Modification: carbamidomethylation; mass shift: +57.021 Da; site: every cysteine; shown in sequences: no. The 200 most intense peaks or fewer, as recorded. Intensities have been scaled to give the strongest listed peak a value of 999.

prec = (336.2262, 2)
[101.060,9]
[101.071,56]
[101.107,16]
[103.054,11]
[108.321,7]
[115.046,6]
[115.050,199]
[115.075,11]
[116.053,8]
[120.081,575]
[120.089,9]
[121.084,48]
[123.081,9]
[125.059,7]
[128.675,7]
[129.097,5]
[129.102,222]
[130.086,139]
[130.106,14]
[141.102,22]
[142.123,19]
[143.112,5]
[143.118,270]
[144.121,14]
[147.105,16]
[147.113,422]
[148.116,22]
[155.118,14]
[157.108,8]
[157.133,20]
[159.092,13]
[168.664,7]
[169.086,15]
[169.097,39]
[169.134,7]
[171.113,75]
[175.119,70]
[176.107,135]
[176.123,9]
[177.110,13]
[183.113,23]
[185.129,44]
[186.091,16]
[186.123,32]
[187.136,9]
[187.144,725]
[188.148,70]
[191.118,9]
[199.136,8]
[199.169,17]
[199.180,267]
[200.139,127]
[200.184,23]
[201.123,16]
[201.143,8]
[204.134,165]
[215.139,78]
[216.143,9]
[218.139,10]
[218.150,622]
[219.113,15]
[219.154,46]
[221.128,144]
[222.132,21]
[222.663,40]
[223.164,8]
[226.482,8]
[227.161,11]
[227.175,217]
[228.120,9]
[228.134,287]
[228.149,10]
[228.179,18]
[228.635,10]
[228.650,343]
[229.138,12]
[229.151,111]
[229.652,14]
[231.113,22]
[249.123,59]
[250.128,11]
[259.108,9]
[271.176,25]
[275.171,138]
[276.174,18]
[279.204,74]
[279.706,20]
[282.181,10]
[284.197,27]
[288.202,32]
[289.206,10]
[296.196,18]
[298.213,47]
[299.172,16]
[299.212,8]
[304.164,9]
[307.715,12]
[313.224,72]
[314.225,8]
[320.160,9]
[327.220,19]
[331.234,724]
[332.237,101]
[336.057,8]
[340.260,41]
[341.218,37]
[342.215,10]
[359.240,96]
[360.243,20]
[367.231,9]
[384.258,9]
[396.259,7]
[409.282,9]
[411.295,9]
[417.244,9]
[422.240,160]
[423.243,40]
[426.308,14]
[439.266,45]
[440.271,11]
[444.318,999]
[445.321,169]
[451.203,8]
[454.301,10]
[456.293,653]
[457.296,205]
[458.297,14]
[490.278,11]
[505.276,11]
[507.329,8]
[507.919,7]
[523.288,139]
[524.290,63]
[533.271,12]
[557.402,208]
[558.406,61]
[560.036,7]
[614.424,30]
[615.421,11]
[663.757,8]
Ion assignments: imm(K) at 101.107, b2+ at 115.050, b2+ M+1 at 116.053, y1-H2O+ at 129.102, y1-NH3+ at 130.086, y1-H2O+ M+1 at 130.106, internal-GL-CO at 143.118, internal-GL-CO M+1 at 144.121, y1+ at 147.113, y1+ M+1 at 148.116, internal-LA-CO at 157.133, internal-GL at 171.113, internal-LA at 185.129, internal-LI-CO at 199.180, a3+ at 200.139, internal-LI-CO M+1 at 200.184, y2-NH3+ at 201.123, a3+ M+1 at 201.143, y2+ at 218.150, y2+ M+1 at 219.154, y4++ at 222.663, y4++ M+1 at 223.164, internal-LI at 227.175, b3+ at 228.134, y5++ at 279.204, y5++ M+1 at 279.706, internal-GLI at 284.197, internal-ILA at 298.213, y6++ at 307.715, y3-H2O+ at 313.224, y3-H2O+ M+1 at 314.225, precursor-H2O++ at 327.220, y3+ at 331.234, y3+ M+1 at 332.237, internal-LIL at 340.260, b4+ at 341.218, internal-LILA at 411.295, y4-H2O+ at 426.308, y4+ at 444.318, y4+ M+1 at 445.321, b5+ at 454.301, b6-H2O+ at 507.329, y5+ at 557.402, y5+ M+1 at 558.406, y6+ at 614.424
Shortlist: {"GGLILAK": "very high"}
Theoretical neutral mass: 670.4378 Da
Error: +0.1 ppm
Intensity explained: 54%
Backbone bonds with an ion: 6 of 6
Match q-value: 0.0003
Measured neutral mass: 670.438 Da

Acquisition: Proteolytic enzyme: trypsin. Instrument: Orbitrap Exploris 480 (fragmentation by HCD).